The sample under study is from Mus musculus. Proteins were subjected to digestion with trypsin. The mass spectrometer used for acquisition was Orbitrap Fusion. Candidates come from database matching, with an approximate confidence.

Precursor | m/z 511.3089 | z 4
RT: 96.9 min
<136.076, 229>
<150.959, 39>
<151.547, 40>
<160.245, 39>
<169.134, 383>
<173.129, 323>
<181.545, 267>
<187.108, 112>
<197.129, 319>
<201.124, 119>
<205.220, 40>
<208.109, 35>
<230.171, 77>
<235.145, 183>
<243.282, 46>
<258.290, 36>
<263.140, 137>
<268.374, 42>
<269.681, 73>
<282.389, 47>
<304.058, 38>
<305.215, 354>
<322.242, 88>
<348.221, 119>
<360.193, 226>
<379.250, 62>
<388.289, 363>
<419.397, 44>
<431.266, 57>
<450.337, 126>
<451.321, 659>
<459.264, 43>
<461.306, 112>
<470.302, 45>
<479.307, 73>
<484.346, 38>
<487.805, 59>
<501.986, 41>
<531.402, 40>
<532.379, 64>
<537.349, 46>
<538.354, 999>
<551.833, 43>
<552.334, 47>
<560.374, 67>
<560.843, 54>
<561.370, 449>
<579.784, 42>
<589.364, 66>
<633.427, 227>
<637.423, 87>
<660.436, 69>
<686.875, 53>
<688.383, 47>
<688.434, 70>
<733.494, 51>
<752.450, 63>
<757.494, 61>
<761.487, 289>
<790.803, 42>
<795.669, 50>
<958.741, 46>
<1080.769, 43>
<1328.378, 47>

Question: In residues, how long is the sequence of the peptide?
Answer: Its length is 13 residues.

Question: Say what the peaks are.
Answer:
451.321  y1 +K[TMTpro]
538.354  y2 +S
269.681  y2^2
637.423  y3 +V
752.450  y4 +D
201.124  b2 +TV
633.427  b3 +K[TMTpro]
761.487  b4 +Q
479.307  b6^2 +PV
560.843  b7^2 +Y
470.302  b6-18^2
551.833  b7-18^2
173.129  a2
733.494  a4
169.134  int(PV-28)
187.108  int(VS)
197.129  int(PV)
235.145  int(VY-28)
263.140  int(VY)
360.193  int(PVY)
459.264  int(PVYV)
532.379  int(VK[TMTpro])
561.370  int(K[TMTpro]Q)
660.436  int(VK[TMTpro]Q)
757.494  int(VK[TMTpro]QP)
136.076  immonium Y
305.215  cleaved tag
552.334  b7-18^2+i

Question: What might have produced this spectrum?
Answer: TVK[TMTpro]QPVYVADVSK[TMTpro] (0.99)

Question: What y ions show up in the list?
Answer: y1, y2, y3 and y4.